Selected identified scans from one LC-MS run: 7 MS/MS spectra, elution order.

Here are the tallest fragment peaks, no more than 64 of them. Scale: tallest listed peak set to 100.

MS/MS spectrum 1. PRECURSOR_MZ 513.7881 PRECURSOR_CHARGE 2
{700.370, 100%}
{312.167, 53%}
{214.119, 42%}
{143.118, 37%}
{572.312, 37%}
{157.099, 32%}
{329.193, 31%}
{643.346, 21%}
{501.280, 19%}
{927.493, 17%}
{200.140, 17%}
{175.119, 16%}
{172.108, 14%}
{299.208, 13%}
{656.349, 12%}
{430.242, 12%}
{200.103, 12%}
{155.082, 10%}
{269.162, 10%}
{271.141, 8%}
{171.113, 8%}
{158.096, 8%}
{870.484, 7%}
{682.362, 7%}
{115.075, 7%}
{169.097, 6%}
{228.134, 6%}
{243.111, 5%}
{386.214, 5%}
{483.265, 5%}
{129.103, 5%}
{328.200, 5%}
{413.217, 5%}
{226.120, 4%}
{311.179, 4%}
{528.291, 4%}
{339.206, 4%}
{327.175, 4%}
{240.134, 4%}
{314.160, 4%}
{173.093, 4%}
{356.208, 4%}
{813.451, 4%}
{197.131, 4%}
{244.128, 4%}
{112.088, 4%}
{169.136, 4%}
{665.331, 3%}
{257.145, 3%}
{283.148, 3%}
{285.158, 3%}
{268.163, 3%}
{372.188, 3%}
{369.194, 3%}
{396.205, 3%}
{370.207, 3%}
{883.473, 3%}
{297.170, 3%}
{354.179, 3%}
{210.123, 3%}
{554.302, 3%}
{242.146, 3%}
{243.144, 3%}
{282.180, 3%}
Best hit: VGGIGAAATPGR [very strong]
Calculated monoisotopic mass: 1025.5618 Da
Precursor mass error: -0.1 ppm
Residues the ladder does not order: P10-G11
Annotated peaks:
{700.370, 100%} (y8)
{312.167, 53%} (y3-17)
{214.119, 42%} (b3)
{143.118, 37%} (internal-GI-28)
{572.312, 37%} (y6)
{157.099, 32%} (b2)
{329.193, 31%} (y3)
{643.346, 21%} (y7)
{501.280, 19%} (y5)
{927.493, 17%} (y11)
{200.140, 17%} (?)
{175.119, 16%} (y1)
{172.108, 14%} (?)
{299.208, 13%} (?)
{656.349, 12%} (?)
{430.242, 12%} (y4)
{200.103, 12%} (internal-GAA)
{155.082, 10%} (internal-PG)
{269.162, 10%} (?)
{271.141, 8%} (internal-GAAA)
{171.113, 8%} (internal-GI)
{158.096, 8%} (?)
{870.484, 7%} (y10)
{682.362, 7%} (y8-18)
{115.075, 7%} (?)
{169.097, 6%} (?)
{228.134, 6%} (internal-GGI)
{243.111, 5%} (?)
{386.214, 5%} (?)
{483.265, 5%} (y5-18)
{129.103, 5%} (a2)
{328.200, 5%} (?)
{413.217, 5%} (y4-17)
{226.120, 4%} (internal-AAT-18)
{311.179, 4%} (?)
{528.291, 4%} (?)
{339.206, 4%} (?)
{327.175, 4%} (?)
{240.134, 4%} (?)
{314.160, 4%} (?)
{173.093, 4%} (internal-AT)
{356.208, 4%} (?)
{813.451, 4%} (y9)
{197.131, 4%} (?)
{244.128, 4%} (internal-AAT)
{112.088, 4%} (imm. R-17)
{169.136, 4%} (?)
{665.331, 3%} (?)
{257.145, 3%} (?)
{283.148, 3%} (?)
{285.158, 3%} (internal-GGIG)
{268.163, 3%} (?)
{372.188, 3%} (?)
{369.194, 3%} (?)
{396.205, 3%} (?)
{370.207, 3%} (?)
{883.473, 3%} (?)
{297.170, 3%} (?)
{354.179, 3%} (?)
{210.123, 3%} (?)
{554.302, 3%} (y6-18)
{242.146, 3%} (?)
{243.144, 3%} (?)
{282.180, 3%} (?)

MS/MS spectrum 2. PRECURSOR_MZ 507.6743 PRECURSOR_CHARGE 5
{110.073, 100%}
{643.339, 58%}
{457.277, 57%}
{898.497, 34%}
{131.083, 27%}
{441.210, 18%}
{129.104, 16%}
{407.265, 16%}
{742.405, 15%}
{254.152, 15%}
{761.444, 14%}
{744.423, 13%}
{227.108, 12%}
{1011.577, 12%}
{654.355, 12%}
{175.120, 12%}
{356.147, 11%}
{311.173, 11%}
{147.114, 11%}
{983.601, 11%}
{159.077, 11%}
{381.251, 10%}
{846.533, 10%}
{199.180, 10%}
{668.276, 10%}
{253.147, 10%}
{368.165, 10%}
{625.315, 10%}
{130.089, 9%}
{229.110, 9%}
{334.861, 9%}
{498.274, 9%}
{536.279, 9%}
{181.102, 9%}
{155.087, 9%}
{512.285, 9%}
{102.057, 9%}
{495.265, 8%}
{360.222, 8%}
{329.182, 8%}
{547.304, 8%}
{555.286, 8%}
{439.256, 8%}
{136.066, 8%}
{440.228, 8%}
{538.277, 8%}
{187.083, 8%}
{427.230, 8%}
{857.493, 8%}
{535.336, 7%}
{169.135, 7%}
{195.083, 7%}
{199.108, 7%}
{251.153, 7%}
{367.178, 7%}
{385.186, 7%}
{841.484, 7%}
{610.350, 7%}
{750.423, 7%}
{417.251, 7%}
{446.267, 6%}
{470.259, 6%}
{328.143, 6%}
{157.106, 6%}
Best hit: KLRHPELHLATEDHNVPTEGIK [strong]
Calculated monoisotopic mass: 2533.3401 Da
Precursor mass error: -2.0 ppm
Residues the ladder does not order: K1-E6, L7-H8, L9-E12, D13-P17, E19-I21
Annotated peaks:
{110.073, 100%} (imm. H)
{643.339, 58%} (?)
{457.277, 57%} (?)
{898.497, 34%} (?)
{131.083, 27%} (?)
{441.210, 18%} (?)
{129.104, 16%} (y1-18)
{407.265, 16%} (?)
{742.405, 15%} (?)
{254.152, 15%} (?)
{761.444, 14%} (b6)
{744.423, 13%} (b6-17)
{227.108, 12%} (?)
{1011.577, 12%} (b8)
{654.355, 12%} (?)
{175.120, 12%} (?)
{356.147, 11%} (?)
{311.173, 11%} (internal-NVP)
{147.114, 11%} (y1)
{983.601, 11%} (?)
{159.077, 11%} (?)
{381.251, 10%} (?)
{846.533, 10%} (?)
{199.180, 10%} (?)
{668.276, 10%} (?)
{253.147, 10%} (?)
{368.165, 10%} (?)
{625.315, 10%} (?)
{130.089, 9%} (?)
{229.110, 9%} (?)
{334.861, 9%} (?)
{498.274, 9%} (?)
{536.279, 9%} (?)
{181.102, 9%} (?)
{155.087, 9%} (?)
{512.285, 9%} (?)
{102.057, 9%} (?)
{495.265, 8%} (?)
{360.222, 8%} (?)
{329.182, 8%} (?)
{547.304, 8%} (y5)
{555.286, 8%} (y10^2)
{439.256, 8%} (?)
{136.066, 8%} (?)
{440.228, 8%} (?)
{538.277, 8%} (?)
{187.083, 8%} (?)
{427.230, 8%} (?)
{857.493, 8%} (b7-17)
{535.336, 7%} (?)
{169.135, 7%} (?)
{195.083, 7%} (?)
{199.108, 7%} (?)
{251.153, 7%} (?)
{367.178, 7%} (?)
{385.186, 7%} (?)
{841.484, 7%} (?)
{610.350, 7%} (?)
{750.423, 7%} (?)
{417.251, 7%} (?)
{446.267, 6%} (y4)
{470.259, 6%} (?)
{328.143, 6%} (?)
{157.106, 6%} (?)

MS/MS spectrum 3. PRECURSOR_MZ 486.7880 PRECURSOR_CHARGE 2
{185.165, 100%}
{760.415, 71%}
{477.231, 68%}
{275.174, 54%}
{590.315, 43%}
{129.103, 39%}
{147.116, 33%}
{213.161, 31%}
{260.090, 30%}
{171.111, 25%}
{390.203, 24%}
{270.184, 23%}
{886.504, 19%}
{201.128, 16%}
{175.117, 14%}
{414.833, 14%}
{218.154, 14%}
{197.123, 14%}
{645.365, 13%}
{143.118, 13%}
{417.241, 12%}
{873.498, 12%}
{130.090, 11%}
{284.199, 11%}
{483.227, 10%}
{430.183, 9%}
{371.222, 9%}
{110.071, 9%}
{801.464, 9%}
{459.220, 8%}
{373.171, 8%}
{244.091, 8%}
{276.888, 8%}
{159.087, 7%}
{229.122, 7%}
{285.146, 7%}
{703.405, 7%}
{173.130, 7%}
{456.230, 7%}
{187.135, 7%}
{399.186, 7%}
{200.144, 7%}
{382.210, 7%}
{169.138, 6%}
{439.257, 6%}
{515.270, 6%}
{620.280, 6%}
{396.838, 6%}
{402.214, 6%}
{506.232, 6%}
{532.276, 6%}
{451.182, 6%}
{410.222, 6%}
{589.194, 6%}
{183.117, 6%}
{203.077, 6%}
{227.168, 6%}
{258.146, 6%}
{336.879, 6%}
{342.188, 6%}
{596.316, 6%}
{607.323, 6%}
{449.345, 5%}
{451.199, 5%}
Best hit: VLGLLSDGAK [very strong]
Calculated monoisotopic mass: 971.5651 Da
Precursor mass error: -3.8 ppm
Residues the ladder does not order: none
Annotated peaks:
{185.165, 100%} (a2)
{760.415, 71%} (y8)
{477.231, 68%} (y5)
{275.174, 54%} (y3)
{590.315, 43%} (y6)
{129.103, 39%} (y1-18)
{147.116, 33%} (y1)
{213.161, 31%} (b2)
{260.090, 30%} (internal-SDG)
{171.111, 25%} (?)
{390.203, 24%} (y4)
{270.184, 23%} (b3)
{886.504, 19%} (?)
{201.128, 16%} (y2-17)
{175.117, 14%} (?)
{414.833, 14%} (?)
{218.154, 14%} (y2)
{197.123, 14%} (?)
{645.365, 13%} (?)
{143.118, 13%} (?)
{417.241, 12%} (?)
{873.498, 12%} (y9)
{130.090, 11%} (y1-17)
{284.199, 11%} (internal-LGL)
{483.227, 10%} (?)
{430.183, 9%} (?)
{371.222, 9%} (?)
{110.071, 9%} (?)
{801.464, 9%} (?)
{459.220, 8%} (y5-18)
{373.171, 8%} (y4-17)
{244.091, 8%} (?)
{276.888, 8%} (?)
{159.087, 7%} (?)
{229.122, 7%} (?)
{285.146, 7%} (?)
{703.405, 7%} (y7)
{173.130, 7%} (?)
{456.230, 7%} (?)
{187.135, 7%} (?)
{399.186, 7%} (?)
{200.144, 7%} (?)
{382.210, 7%} (?)
{169.138, 6%} (?)
{439.257, 6%} (?)
{515.270, 6%} (?)
{620.280, 6%} (?)
{396.838, 6%} (?)
{402.214, 6%} (?)
{506.232, 6%} (?)
{532.276, 6%} (?)
{451.182, 6%} (?)
{410.222, 6%} (?)
{589.194, 6%} (?)
{183.117, 6%} (?)
{203.077, 6%} (?)
{227.168, 6%} (?)
{258.146, 6%} (y3-17)
{336.879, 6%} (?)
{342.188, 6%} (?)
{596.316, 6%} (?)
{607.323, 6%} (?)
{449.345, 5%} (?)
{451.199, 5%} (?)

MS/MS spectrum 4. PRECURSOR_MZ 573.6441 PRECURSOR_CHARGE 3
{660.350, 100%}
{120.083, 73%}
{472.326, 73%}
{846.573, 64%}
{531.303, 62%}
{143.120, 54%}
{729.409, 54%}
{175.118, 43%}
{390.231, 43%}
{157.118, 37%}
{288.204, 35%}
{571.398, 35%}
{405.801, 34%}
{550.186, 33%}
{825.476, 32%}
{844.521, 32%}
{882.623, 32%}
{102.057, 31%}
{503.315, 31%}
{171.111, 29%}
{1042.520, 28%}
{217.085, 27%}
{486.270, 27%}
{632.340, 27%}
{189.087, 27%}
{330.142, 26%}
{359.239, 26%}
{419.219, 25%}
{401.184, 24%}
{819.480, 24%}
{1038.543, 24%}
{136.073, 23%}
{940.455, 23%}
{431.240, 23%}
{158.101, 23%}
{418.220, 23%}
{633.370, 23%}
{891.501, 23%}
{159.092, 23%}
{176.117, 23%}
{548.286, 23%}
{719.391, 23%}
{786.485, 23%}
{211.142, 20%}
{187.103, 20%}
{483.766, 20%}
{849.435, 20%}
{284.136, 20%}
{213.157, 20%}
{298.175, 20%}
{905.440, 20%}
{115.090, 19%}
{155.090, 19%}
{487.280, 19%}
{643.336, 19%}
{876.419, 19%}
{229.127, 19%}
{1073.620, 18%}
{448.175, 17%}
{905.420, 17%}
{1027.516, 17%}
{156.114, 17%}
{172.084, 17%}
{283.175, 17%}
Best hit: RGGFIESEGGGTVLLAR [very strong]
Calculated monoisotopic mass: 1717.9111 Da
Precursor mass error: -0.4 ppm
Residues the ladder does not order: R1-F4, S7-E8, G10-T12, L15-A16
Annotated peaks:
{660.350, 100%} (b6)
{120.083, 73%} (imm. F)
{472.326, 73%} (y4)
{846.573, 64%} (?)
{531.303, 62%} (b5)
{143.120, 54%} (?)
{729.409, 54%} (?)
{175.118, 43%} (y1)
{390.231, 43%} (?)
{157.118, 37%} (?)
{288.204, 35%} (?)
{571.398, 35%} (y5)
{405.801, 34%} (?)
{550.186, 33%} (?)
{825.476, 32%} (?)
{844.521, 32%} (?)
{882.623, 32%} (?)
{102.057, 31%} (?)
{503.315, 31%} (?)
{171.111, 29%} (?)
{1042.520, 28%} (?)
{217.085, 27%} (?)
{486.270, 27%} (?)
{632.340, 27%} (?)
{189.087, 27%} (?)
{330.142, 26%} (?)
{359.239, 26%} (y3)
{419.219, 25%} (?)
{401.184, 24%} (?)
{819.480, 24%} (?)
{1038.543, 24%} (?)
{136.073, 23%} (?)
{940.455, 23%} (?)
{431.240, 23%} (?)
{158.101, 23%} (?)
{418.220, 23%} (b4)
{633.370, 23%} (?)
{891.501, 23%} (?)
{159.092, 23%} (?)
{176.117, 23%} (?)
{548.286, 23%} (?)
{719.391, 23%} (?)
{786.485, 23%} (y8)
{211.142, 20%} (?)
{187.103, 20%} (?)
{483.766, 20%} (?)
{849.435, 20%} (?)
{284.136, 20%} (?)
{213.157, 20%} (?)
{298.175, 20%} (?)
{905.440, 20%} (?)
{115.090, 19%} (?)
{155.090, 19%} (?)
{487.280, 19%} (?)
{643.336, 19%} (?)
{876.419, 19%} (b8)
{229.127, 19%} (y2-17)
{1073.620, 18%} (?)
{448.175, 17%} (?)
{905.420, 17%} (?)
{1027.516, 17%} (?)
{156.114, 17%} (?)
{172.084, 17%} (?)
{283.175, 17%} (?)

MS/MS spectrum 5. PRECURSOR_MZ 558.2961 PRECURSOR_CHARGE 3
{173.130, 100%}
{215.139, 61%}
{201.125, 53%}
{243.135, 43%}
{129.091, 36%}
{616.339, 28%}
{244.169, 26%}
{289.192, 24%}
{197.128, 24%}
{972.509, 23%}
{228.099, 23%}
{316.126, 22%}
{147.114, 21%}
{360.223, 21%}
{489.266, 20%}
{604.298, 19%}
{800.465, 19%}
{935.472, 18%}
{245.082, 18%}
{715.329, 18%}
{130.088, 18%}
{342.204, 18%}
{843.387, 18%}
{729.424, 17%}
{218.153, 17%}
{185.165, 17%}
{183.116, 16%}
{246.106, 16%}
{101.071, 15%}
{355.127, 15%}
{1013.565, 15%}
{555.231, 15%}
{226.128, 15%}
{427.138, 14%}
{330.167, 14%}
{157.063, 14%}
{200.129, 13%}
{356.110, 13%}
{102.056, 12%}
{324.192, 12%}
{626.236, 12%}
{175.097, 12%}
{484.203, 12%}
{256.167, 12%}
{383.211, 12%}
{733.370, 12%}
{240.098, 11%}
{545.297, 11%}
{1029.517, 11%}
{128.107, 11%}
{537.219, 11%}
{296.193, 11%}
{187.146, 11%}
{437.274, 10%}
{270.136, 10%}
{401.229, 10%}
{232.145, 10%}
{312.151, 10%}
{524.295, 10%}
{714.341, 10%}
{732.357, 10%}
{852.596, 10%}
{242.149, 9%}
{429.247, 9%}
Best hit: ELVISSALQQDEAAAK [very strong]
Calculated monoisotopic mass: 1671.8679 Da
Precursor mass error: -0.9 ppm
Residues the ladder does not order: E1-L2, I4-Q9
Annotated peaks:
{173.130, 100%} (?)
{215.139, 61%} (a2)
{201.125, 53%} (y2-17)
{243.135, 43%} (b2)
{129.091, 36%} (?)
{616.339, 28%} (?)
{244.169, 26%} (?)
{289.192, 24%} (y3)
{197.128, 24%} (?)
{972.509, 23%} (?)
{228.099, 23%} (?)
{316.126, 22%} (?)
{147.114, 21%} (y1)
{360.223, 21%} (y4)
{489.266, 20%} (y5)
{604.298, 19%} (y6)
{800.465, 19%} (?)
{935.472, 18%} (?)
{245.082, 18%} (?)
{715.329, 18%} (y7-17)
{130.088, 18%} (y1-17)
{342.204, 18%} (b3)
{843.387, 18%} (y8-17)
{729.424, 17%} (?)
{218.153, 17%} (y2)
{185.165, 17%} (?)
{183.116, 16%} (?)
{246.106, 16%} (?)
{101.071, 15%} (imm. Q)
{355.127, 15%} (?)
{1013.565, 15%} (?)
{555.231, 15%} (?)
{226.128, 15%} (?)
{427.138, 14%} (?)
{330.167, 14%} (?)
{157.063, 14%} (?)
{200.129, 13%} (?)
{356.110, 13%} (?)
{102.056, 12%} (a1)
{324.192, 12%} (b3-18)
{626.236, 12%} (?)
{175.097, 12%} (?)
{484.203, 12%} (?)
{256.167, 12%} (?)
{383.211, 12%} (?)
{733.370, 12%} (?)
{240.098, 11%} (?)
{545.297, 11%} (?)
{1029.517, 11%} (?)
{128.107, 11%} (?)
{537.219, 11%} (?)
{296.193, 11%} (?)
{187.146, 11%} (?)
{437.274, 10%} (b4-18)
{270.136, 10%} (?)
{401.229, 10%} (?)
{232.145, 10%} (?)
{312.151, 10%} (?)
{524.295, 10%} (?)
{714.341, 10%} (y7-18)
{732.357, 10%} (y7)
{852.596, 10%} (?)
{242.149, 9%} (?)
{429.247, 9%} (?)

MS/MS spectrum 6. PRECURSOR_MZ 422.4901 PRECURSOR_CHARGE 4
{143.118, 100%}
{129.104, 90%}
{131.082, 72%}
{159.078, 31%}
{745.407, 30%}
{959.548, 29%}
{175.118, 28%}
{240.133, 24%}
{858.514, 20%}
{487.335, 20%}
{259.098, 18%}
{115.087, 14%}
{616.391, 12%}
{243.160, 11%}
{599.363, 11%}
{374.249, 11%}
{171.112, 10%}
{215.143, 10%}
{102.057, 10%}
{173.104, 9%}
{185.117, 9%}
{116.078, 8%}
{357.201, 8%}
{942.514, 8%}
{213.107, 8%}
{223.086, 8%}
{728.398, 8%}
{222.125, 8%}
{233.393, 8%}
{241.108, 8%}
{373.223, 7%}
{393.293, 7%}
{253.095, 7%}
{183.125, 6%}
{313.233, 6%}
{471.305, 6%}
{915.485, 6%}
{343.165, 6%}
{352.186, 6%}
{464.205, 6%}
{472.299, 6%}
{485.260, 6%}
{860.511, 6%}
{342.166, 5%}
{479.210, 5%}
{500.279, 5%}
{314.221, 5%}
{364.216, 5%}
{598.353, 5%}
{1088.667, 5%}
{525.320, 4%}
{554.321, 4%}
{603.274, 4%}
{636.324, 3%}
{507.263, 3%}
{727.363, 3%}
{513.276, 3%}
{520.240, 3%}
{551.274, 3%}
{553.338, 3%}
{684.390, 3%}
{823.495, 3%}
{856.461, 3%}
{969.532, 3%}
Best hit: GISAAAEKTLEELKAR [strong]
Calculated monoisotopic mass: 1685.9312 Da
Precursor mass error: +0.1 ppm
Residues the ladder does not order: G1-I2, S3-K8, K14-A15
Annotated peaks:
{143.118, 100%} (a2)
{129.104, 90%} (?)
{131.082, 72%} (?)
{159.078, 31%} (?)
{745.407, 30%} (y6)
{959.548, 29%} (y8)
{175.118, 28%} (y1)
{240.133, 24%} (b3-18)
{858.514, 20%} (y7)
{487.335, 20%} (y4)
{259.098, 18%} (?)
{115.087, 14%} (?)
{616.391, 12%} (?)
{243.160, 11%} (?)
{599.363, 11%} (y5-17)
{374.249, 11%} (y3)
{171.112, 10%} (b2)
{215.143, 10%} (?)
{102.057, 10%} (?)
{173.104, 9%} (?)
{185.117, 9%} (?)
{116.078, 8%} (?)
{357.201, 8%} (?)
{942.514, 8%} (b10)
{213.107, 8%} (?)
{223.086, 8%} (?)
{728.398, 8%} (b8)
{222.125, 8%} (?)
{233.393, 8%} (?)
{241.108, 8%} (?)
{373.223, 7%} (?)
{393.293, 7%} (?)
{253.095, 7%} (?)
{183.125, 6%} (?)
{313.233, 6%} (?)
{471.305, 6%} (?)
{915.485, 6%} (?)
{343.165, 6%} (?)
{352.186, 6%} (?)
{464.205, 6%} (?)
{472.299, 6%} (?)
{485.260, 6%} (internal-LEEL)
{860.511, 6%} (?)
{342.166, 5%} (?)
{479.210, 5%} (?)
{500.279, 5%} (?)
{314.221, 5%} (?)
{364.216, 5%} (?)
{598.353, 5%} (?)
{1088.667, 5%} (?)
{525.320, 4%} (?)
{554.321, 4%} (?)
{603.274, 4%} (?)
{636.324, 3%} (?)
{507.263, 3%} (?)
{727.363, 3%} (?)
{513.276, 3%} (?)
{520.240, 3%} (?)
{551.274, 3%} (?)
{553.338, 3%} (?)
{684.390, 3%} (?)
{823.495, 3%} (?)
{856.461, 3%} (?)
{969.532, 3%} (?)

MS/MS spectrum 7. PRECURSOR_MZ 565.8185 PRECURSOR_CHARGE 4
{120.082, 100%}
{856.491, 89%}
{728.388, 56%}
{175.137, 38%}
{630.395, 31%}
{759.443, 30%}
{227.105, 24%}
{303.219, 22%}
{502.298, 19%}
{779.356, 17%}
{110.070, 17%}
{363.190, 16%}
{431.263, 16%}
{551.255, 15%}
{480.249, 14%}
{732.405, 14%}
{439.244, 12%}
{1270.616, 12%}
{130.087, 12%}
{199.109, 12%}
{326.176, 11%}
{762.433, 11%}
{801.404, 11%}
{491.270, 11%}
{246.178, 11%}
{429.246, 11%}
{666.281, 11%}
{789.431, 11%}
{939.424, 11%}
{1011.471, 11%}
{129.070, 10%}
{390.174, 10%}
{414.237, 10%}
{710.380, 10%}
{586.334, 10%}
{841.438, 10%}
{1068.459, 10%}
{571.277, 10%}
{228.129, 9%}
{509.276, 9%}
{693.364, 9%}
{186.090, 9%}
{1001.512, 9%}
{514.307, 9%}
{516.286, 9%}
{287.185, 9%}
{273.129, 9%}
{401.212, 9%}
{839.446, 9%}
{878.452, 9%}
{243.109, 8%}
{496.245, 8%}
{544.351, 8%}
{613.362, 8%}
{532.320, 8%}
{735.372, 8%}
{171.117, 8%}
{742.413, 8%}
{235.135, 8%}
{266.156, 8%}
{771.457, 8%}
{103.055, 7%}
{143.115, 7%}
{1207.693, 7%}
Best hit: AGPHKIQGIGANFIPEVLDRK [strong]
Calculated monoisotopic mass: 2259.2488 Da
Precursor mass error: -1.7 ppm
Residues the ladder does not order: A1-K5, I6-Q7, I9-I14, V17-D19, R20-K21
Annotated peaks:
{120.082, 100%} (imm. F)
{856.491, 89%} (y7)
{728.388, 56%} (?)
{175.137, 38%} (?)
{630.395, 31%} (y5)
{759.443, 30%} (y6)
{227.105, 24%} (?)
{303.219, 22%} (y2)
{502.298, 19%} (?)
{779.356, 17%} (?)
{110.070, 17%} (imm. H)
{363.190, 16%} (?)
{431.263, 16%} (?)
{551.255, 15%} (?)
{480.249, 14%} (?)
{732.405, 14%} (b7)
{439.244, 12%} (?)
{1270.616, 12%} (?)
{130.087, 12%} (y1-17)
{199.109, 12%} (?)
{326.176, 11%} (?)
{762.433, 11%} (?)
{801.404, 11%} (?)
{491.270, 11%} (b5)
{246.178, 11%} (?)
{429.246, 11%} (?)
{666.281, 11%} (?)
{789.431, 11%} (b8)
{939.424, 11%} (?)
{1011.471, 11%} (?)
{129.070, 10%} (?)
{390.174, 10%} (?)
{414.237, 10%} (?)
{710.380, 10%} (internal-PEVLDR)
{586.334, 10%} (?)
{841.438, 10%} (?)
{1068.459, 10%} (?)
{571.277, 10%} (?)
{228.129, 9%} (?)
{509.276, 9%} (?)
{693.364, 9%} (?)
{186.090, 9%} (?)
{1001.512, 9%} (?)
{514.307, 9%} (y4-17)
{516.286, 9%} (?)
{287.185, 9%} (?)
{273.129, 9%} (?)
{401.212, 9%} (y3-17)
{839.446, 9%} (y7-17)
{878.452, 9%} (?)
{243.109, 8%} (internal-GAN)
{496.245, 8%} (?)
{544.351, 8%} (?)
{613.362, 8%} (y5-17)
{532.320, 8%} (?)
{735.372, 8%} (?)
{171.117, 8%} (?)
{742.413, 8%} (y6-17)
{235.135, 8%} (?)
{266.156, 8%} (?)
{771.457, 8%} (?)
{103.055, 7%} (?)
{143.115, 7%} (?)
{1207.693, 7%} (?)

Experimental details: The sample was prepared from Corynebacterium glutamicum ATCC 13032. The study examines how the soil bacterium Corynebacterium glutamicum adjusts its proteome to iron limitation during growth in glucose minimal medium. Wild-type cells were grown with regular (36 µM) or low (1 µM) iron in biological triplicates, with technical replicates, and harvested in late exponential phase. They were analysed by shotgun nanoLC-MS/MS and SWATH-MS quantification. Proteins were proteolysed with trypsin. The mass spectrometer was TripleTOF 6600.